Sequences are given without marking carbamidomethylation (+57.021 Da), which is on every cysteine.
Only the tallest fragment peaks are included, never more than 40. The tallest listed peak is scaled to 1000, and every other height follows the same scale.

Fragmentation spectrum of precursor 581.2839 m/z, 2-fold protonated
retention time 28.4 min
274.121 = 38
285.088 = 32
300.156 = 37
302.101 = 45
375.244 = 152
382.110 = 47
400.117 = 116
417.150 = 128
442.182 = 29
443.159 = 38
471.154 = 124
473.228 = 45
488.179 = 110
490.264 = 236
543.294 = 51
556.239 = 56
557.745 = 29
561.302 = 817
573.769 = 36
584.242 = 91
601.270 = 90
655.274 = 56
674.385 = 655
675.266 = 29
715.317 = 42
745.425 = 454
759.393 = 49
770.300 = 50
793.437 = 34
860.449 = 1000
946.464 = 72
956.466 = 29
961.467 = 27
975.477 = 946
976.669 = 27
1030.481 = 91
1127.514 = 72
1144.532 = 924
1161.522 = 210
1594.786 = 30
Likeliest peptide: WDDALADISR [almost certain]
Modified residues: none
Intensity explained: 63%
Cleavages seen: 6 of 9
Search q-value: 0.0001
Fragment assignments: 274.121 (a(2)), 300.156 (internal DAL), 302.101 (internal DDA), 488.179 (b(4)), 490.264 (y(4)), 543.294 (y(5)-18), 561.302 (y(5)), 601.270 (b(5)), 674.385 (y(6)), 745.425 (y(7)), 860.449 (y(8)), 975.477 (y(9))

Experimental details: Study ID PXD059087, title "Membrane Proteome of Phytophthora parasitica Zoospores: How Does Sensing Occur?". The sample derives from Phytophthora nicotianae. Conditions of this sample: material: zoospore flagella membrane fraction; time: zoospore stage; medium: V8 liquid medium, then 2% water agar for 7 days, zoospores released in water; extract: membrane-enriched (Mem-PER), SDS-PAGE gel band in-gel tryptic digest. The proteins underwent trypsin digestion. Measurements were performed with timsTOF Pro as the instrument.